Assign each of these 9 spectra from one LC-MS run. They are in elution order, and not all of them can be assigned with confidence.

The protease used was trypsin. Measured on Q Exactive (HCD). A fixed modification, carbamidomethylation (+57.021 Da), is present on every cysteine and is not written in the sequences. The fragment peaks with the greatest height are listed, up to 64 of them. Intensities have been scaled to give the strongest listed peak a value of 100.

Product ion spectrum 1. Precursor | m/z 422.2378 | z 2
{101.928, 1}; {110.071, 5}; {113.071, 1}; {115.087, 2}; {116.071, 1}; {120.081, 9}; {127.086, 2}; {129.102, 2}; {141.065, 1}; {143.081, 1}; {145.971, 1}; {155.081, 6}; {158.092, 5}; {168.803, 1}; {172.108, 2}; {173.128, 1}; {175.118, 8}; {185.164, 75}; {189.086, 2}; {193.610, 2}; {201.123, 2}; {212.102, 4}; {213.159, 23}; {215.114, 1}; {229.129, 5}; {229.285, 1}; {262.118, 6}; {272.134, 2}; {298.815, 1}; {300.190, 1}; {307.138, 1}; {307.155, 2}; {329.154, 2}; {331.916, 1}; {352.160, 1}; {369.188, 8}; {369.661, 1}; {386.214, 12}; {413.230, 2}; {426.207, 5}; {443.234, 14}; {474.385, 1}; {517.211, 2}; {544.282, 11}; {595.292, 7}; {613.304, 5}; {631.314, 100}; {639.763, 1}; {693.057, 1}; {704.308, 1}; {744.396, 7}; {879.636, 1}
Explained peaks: internal GP-CO at 127.086, internal GP at 155.081, y1-NH3 at 158.092, internal LS-CO at 173.128, y1 at 175.118, a2 at 185.164, internal LS at 201.123, internal GPG at 212.102, b2 at 213.159, y2-NH3 at 229.129, b3 at 300.190, y7-H2O^2 at 307.155, precursor-H2O^2 at 413.230, y6 at 544.282, y7-H2O at 613.304, y7 at 631.314, y8 at 744.396
Possible peptides:
1. VLSGPGSAR [fairly high]
Chemical formula: C35H62N12O12 | Matched intensity: 71% | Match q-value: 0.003 | Observed mass: 842.461 Da

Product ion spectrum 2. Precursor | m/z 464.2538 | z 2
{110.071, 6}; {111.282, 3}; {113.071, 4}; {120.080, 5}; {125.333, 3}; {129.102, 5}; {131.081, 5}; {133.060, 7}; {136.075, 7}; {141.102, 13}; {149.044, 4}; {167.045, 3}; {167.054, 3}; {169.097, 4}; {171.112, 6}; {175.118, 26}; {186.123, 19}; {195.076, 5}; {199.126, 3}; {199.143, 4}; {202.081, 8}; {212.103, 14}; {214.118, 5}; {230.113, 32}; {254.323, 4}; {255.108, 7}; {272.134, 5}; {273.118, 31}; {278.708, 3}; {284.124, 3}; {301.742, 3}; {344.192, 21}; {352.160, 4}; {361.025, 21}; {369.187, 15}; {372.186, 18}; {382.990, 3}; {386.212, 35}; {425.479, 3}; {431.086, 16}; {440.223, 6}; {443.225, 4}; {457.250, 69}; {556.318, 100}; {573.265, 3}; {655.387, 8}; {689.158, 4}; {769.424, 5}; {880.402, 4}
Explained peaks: y1 at 175.118, b3 at 202.081, internal GGP at 212.103, internal VGG at 214.118, b4-H2O at 255.108, b4 at 273.118, a5 at 344.192, b5 at 372.186, y6 at 556.318, y7 at 655.387
Possible peptides:
1. GGSAVGGGPLR [fairly high]
Chemical formula: C38H66N14O13 | Matched intensity: 40% | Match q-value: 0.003 | Observed mass: 926.493 Da

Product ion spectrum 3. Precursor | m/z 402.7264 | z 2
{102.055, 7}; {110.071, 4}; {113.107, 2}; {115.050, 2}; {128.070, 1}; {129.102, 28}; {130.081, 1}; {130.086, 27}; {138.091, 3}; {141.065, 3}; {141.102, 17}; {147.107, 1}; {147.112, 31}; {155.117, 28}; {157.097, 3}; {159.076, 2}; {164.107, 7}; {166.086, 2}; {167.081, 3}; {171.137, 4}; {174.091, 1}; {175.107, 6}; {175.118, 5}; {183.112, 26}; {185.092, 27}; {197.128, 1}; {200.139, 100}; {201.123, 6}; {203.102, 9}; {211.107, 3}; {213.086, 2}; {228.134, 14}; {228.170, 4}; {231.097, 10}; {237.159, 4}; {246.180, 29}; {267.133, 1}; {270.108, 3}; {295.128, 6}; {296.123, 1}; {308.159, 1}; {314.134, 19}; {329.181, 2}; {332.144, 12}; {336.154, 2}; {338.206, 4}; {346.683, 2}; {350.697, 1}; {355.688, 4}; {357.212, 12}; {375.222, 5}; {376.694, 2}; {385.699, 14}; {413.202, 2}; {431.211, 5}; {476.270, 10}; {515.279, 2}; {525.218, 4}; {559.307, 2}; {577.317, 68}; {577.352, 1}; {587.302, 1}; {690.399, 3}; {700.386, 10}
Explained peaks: imm(E) at 102.055, y1-H2O at 129.102, y1-NH3 at 130.086, y1 at 147.112, internal SI-H2O at 183.112, a2 at 200.139, internal SI at 201.123, b2-NH3 at 211.107, b2 at 228.134, b3 at 329.181, internal TSIE at 431.211, y4 at 476.270, y5-H2O at 559.307, y5 at 577.317, y6 at 690.399
Possible peptides:
1. NLTSIEK [very low]
2. NITSLEK [very low]
Observed mass: 803.438 Da

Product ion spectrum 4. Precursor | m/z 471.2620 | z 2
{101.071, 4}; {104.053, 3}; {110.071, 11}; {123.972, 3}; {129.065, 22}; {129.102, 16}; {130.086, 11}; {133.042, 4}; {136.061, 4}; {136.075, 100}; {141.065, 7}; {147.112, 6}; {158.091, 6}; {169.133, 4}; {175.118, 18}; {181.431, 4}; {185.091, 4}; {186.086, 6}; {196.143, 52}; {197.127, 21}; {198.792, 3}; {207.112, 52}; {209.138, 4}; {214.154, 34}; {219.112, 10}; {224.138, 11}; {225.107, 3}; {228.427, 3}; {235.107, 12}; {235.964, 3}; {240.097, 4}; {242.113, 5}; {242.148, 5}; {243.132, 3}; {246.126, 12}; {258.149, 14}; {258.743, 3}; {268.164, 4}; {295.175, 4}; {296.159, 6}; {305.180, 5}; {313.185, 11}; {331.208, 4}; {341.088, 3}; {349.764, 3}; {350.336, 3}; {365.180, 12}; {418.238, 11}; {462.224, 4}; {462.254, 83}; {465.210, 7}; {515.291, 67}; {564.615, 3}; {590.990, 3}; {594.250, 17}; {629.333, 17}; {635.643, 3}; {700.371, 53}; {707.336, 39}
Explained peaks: a1 at 101.071, y1-NH3 at 158.091, y1 at 175.118, a2 at 214.154, b2-H2O at 224.138, b2 at 242.148, b3-H2O at 295.175, b3-NH3 at 296.159, b3 at 313.185, y3 at 418.238, precursor-H2O^2 at 462.254, y5 at 629.333, y6 at 700.371
Possible peptides:
1. QLAPNKDR [very low]
2. QLANPKDR [very low]
Observed mass: 940.509 Da

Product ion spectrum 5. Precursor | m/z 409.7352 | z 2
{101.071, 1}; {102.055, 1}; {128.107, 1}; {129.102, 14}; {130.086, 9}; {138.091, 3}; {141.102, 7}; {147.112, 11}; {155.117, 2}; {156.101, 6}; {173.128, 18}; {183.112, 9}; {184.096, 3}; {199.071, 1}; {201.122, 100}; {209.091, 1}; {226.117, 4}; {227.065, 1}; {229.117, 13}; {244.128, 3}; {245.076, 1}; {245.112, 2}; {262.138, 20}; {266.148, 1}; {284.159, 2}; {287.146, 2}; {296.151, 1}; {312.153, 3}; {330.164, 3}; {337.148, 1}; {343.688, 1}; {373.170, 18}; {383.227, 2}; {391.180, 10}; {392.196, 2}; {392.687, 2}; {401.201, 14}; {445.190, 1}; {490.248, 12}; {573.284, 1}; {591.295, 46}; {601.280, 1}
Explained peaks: imm(E) at 102.055, y1-H2O at 129.102, y1-NH3 at 130.086, y1 at 147.112, a2 at 173.128, b2-H2O at 183.112, b2 at 201.122, internal ED-H2O at 227.065, internal VE at 229.117, internal DK at 244.128, internal ED at 245.076, b5^2 at 287.146, b3-H2O at 312.153, b3 at 330.164, internal EDK at 373.170, b4 at 445.190, b5 at 573.284
Possible peptides:
1. TVEDKVK [medium]
Observed mass: 817.456 Da

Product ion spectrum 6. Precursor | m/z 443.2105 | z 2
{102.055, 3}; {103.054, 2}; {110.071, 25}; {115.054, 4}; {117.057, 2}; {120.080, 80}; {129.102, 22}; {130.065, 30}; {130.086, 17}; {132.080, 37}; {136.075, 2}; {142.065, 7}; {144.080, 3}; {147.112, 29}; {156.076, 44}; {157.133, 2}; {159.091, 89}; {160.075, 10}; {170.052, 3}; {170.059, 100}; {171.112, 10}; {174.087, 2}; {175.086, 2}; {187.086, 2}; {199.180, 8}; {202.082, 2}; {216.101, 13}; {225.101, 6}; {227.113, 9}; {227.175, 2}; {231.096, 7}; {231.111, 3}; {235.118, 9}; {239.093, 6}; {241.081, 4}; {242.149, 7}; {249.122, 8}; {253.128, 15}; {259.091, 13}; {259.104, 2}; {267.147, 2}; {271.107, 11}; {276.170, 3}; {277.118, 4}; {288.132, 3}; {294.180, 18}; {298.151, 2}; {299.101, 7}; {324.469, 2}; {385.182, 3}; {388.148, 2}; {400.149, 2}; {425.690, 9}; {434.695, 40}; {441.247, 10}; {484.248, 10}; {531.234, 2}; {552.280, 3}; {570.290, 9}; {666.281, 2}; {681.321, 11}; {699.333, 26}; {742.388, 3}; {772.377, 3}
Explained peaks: no assignments
Possible peptides: unassigned
Observed mass: 884.406 Da

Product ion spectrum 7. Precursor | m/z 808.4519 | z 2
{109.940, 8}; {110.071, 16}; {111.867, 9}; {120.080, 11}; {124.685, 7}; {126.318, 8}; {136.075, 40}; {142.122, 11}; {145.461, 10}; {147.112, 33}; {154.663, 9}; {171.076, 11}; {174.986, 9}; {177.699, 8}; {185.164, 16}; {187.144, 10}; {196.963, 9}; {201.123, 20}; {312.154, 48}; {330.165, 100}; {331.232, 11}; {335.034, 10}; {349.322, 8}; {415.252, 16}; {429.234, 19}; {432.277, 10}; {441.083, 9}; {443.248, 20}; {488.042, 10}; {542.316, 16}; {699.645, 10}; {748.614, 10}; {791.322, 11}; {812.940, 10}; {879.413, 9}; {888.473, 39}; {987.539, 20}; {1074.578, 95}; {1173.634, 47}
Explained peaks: y1 at 147.112, b2 at 201.123, b3-H2O at 312.154, b3 at 330.165, b4 at 429.234, b5 at 542.316, y9 at 1074.578
Possible peptides:
1. TVEVLEPEVTKLMK [fairly high]
Chemical formula: C72H126N16O23S | Matched intensity: 43% | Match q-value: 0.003 | Observed mass: 1614.889 Da

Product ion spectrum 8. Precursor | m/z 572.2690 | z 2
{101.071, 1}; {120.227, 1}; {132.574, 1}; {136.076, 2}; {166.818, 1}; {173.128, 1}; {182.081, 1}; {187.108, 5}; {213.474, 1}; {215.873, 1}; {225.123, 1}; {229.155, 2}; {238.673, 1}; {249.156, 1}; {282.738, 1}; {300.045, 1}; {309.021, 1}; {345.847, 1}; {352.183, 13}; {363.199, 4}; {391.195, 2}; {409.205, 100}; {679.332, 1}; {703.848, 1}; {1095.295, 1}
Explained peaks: no assignments
Possible peptides: unidentified
Observed mass: 1142.523 Da

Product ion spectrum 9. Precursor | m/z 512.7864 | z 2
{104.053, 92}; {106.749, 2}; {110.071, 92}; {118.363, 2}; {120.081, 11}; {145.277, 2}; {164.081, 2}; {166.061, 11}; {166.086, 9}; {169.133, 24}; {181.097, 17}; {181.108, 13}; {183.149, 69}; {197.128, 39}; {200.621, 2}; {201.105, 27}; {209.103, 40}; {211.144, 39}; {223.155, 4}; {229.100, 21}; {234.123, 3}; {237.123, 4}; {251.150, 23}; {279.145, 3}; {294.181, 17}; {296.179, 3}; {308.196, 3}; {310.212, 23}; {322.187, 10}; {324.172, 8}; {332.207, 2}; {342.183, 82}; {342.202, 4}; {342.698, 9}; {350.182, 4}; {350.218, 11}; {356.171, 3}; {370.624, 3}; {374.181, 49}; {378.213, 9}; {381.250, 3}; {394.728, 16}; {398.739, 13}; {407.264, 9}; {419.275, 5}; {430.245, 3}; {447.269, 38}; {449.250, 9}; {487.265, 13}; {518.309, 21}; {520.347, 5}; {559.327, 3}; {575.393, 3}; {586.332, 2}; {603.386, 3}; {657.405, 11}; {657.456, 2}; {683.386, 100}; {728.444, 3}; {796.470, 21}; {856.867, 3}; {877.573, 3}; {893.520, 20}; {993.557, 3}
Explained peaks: no assignments
Possible peptides: unassigned
Observed mass: 1023.558 Da